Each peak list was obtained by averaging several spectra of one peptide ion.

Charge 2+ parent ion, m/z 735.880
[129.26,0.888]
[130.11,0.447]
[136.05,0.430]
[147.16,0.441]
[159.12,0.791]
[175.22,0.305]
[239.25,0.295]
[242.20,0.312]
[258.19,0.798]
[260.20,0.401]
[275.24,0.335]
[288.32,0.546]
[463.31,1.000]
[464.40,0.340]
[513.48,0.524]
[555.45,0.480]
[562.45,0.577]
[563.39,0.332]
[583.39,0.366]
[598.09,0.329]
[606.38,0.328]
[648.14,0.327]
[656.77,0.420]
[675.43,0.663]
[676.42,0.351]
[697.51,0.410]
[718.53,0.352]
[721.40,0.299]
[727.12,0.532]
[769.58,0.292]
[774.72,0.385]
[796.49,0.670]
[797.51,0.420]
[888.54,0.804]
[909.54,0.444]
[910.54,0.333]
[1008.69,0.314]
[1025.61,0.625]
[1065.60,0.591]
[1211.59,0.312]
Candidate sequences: {"ASTWHNVLVGMQK": "99%"}
PTMs: none
Chemical formula: C65H103N19O18S
Theoretical neutral mass: 1469.7449 Da
Marked peaks: 463.31 -> y4; 888.54 -> y8; 796.49 -> b7; 675.43 -> y6; 1025.61 -> y9; 1065.60 -> b10; 562.45 -> y5; 727.12 -> precursor-H2O++; 513.48 -> y9++; 909.54 -> b8; 147.16 -> y1; 797.51 -> b7 13C; 697.51 -> b6; 260.20 -> b3; 774.72 -> y7; 583.39 -> b5; 676.42 -> y6 13C; 464.40 -> y4 13C; 275.24 -> y2; 606.38 -> y10++; 1008.69 -> b9; 242.20 -> b3-H2O; 1211.59 -> y10

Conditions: organism=Zea mays. Note that fragmentation was by HCD. Low-resolution MS/MS; allow 0.5 m/z on fragment masses.